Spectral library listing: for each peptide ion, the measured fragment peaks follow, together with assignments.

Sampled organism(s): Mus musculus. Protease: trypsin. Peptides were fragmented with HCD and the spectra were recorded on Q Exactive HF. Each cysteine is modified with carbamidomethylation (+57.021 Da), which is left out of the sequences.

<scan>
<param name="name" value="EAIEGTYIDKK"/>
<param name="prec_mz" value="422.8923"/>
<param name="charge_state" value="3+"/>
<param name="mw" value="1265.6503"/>
<mz>110.061 110.072 120.081 127.087 129.103 130.087 131.082 136.076 141.066 143.118 145.097 147.113 155.082 157.134 159.077 169.061 169.134 171.113 173.092 175.119 183.077 187.072 200.140 201.124 215.139 217.137 224.103 226.119 226.155 228.135 229.119 230.077 237.124 243.135 244.130 244.166 249.160 257.198 260.197 268.166 270.109 275.208 301.115 304.130 343.161 386.204 387.167 390.235 405.177 413.204 414.199 433.173 442.315 470.310 487.325 503.320 573.355 601.350 666.384 673.390 674.370 732.384 774.437 824.454</mz>
<ab>19 7 10 14 100 46 7 89 10 59 54 68 47 16 14 7 13 10 34 12 14 11 9 15 15 7 7 20 17 8 8 10 12 8 17 87 16 10 22 7 9 46 35 9 15 24 14 26 11 8 35 8 20 34 20 24 46 68 18 56 25 7 14 9</ab>
<label>"" "" "" "" "y1-H2O" "y1-NH3" "" "imm. Y" "" "" "" "y1" "" "" "" "" "" "" "a2" "" "b2-H2O" "" "" "" "" "" "" "" "" "" "" "" "" "" "" "" "" "y2-H2O" "" "" "" "y2" "" "" "" "" "" "y3" "" "" "" "" "" "" "" "y4" "" "" "y5" "" "" "" "" "y7"</label>
</scan>
Match confidence: 99%

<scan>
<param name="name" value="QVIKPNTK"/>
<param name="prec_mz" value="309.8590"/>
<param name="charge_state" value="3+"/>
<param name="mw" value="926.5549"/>
<mz>110.072 112.087 115.087 116.071 119.050 120.081 129.103 130.087 136.076 138.092 141.102 147.113 155.118 158.093 173.129 175.119 182.129 183.113 184.108 185.129 185.165 195.113 200.140 207.113 210.124 212.103 213.124 226.119 230.150 240.135 242.187 244.166 245.125 246.156 248.161 253.126 262.151 268.141 286.152 288.203 289.162 303.178 307.144 312.178 313.151 323.208 331.162 344.193 345.177 361.220 362.204 383.216 385.220 406.187 408.192 418.206 441.247 442.230 459.257 462.268 505.246 546.300 587.351 617.339</mz>
<ab>18 3 3 4 3 31 100 12 20 6 4 11 4 8 3 27 24 28 3 4 3 3 5 4 17 10 3 3 6 2 3 2 3 4 13 2 2 3 4 3 5 5 4 4 7 5 3 2 3 6 7 6 2 3 5 7 4 3 32 11 4 5 4 4</ab>
<label>"" "" "" "y2-NH3^2" "" "" "y1-H2O" "y1-NH3" "" "" "" "y1" "" "" "" "" "" "" "" "" "" "" "a2" "" "b2-H2O" "" "" "" "y2-H2O" "" "" "" "" "" "y2" "" "" "" "" "" "" "" "" "" "internal-PNT" "b3-H2O" "" "y3-H2O" "y3-NH3" "" "y3" "" "" "" "" "" "y4-H2O" "y4-NH3" "y4" "" "" "" "y5" ""</label>
</scan>
Match confidence: 99%

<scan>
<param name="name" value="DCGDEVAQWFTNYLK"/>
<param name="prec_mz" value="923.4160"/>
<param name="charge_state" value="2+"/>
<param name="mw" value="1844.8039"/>
<mz>110.072 120.081 127.050 129.103 130.086 133.043 133.061 136.076 143.118 147.113 159.077 159.092 171.113 173.056 175.119 183.113 185.056 187.108 200.103 201.124 216.098 218.060 224.067 228.135 242.012 242.077 244.093 245.077 248.070 250.119 259.039 260.197 276.065 278.114 299.172 302.099 303.305 330.112 333.087 344.146 355.162 363.167 379.161 386.183 399.115 413.077 423.261 448.114 462.129 498.236 502.162 526.231 537.305 577.158 638.351 785.423 786.426 971.501 972.504 1083.532 1100.559 1170.599 1171.597 1270.665</mz>
<ab>24 70 14 43 30 16 100 56 20 38 19 30 14 14 28 13 48 12 23 18 22 17 20 13 12 43 16 21 17 15 23 33 77 16 13 25 18 13 71 11 13 12 25 12 14 11 23 58 14 12 15 11 38 40 47 35 39 24 40 19 12 31 65 13</ab>
<label>"" "imm. F" "" "y1-H2O" "y1-NH3" "imm. C(cam)" "" "imm. Y" "internal-VA-CO" "y1" "" "imm. W" "internal-VA" "internal-GD" "" "" "" "" "internal-AQ" "" "internal-TN" "internal-CG" "" "" "" "" "" "internal-DE" "a2" "internal-NY-CO" "" "y2" "b2" "internal-NY" "internal-VAQ" "internal-GDE" "" "" "b3" "internal-DEV" "" "internal-FTN" "internal-TNY" "internal-AQW" "" "" "y3" "b4" "internal-CGDE" "" "" "internal-FTNY" "y4" "b5" "y5" "y6" "" "y7" "" "" "" "y9" "" ""</label>
</scan>
Match confidence: 99%